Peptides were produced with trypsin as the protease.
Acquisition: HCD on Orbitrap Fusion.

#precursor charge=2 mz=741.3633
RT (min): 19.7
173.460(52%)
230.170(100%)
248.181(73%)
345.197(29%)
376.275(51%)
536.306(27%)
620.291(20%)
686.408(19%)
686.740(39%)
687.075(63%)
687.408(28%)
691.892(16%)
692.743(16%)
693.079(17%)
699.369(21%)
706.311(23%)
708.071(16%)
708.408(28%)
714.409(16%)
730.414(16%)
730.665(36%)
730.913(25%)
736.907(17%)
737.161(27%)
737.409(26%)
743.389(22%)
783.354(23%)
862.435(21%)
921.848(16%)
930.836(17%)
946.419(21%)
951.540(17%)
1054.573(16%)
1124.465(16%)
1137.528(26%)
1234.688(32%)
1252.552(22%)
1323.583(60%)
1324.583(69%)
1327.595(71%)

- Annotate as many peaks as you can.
    376.28 y1
  536.31 y2
  699.37 y3
  862.44 y4
  1137.53 y7
  345.20 b1
  620.29 b4
  783.35 b5
  946.42 b6
  230.17 cleaved tag

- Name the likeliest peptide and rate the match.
  (tmt)-DSGMYYC(cam)K(tmt) (prob. 99%)

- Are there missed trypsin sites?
  Missed cleavages: none.

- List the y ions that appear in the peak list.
  y1, y2, y3, y4 and y7.

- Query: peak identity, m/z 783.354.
  The peak at m/z 783.354 is the ion b5, which here means the first 5 residues (DSGMY), charge 1+.

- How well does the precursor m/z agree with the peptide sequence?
  Computed m/z 741.3621, giving +1.6 ppm error.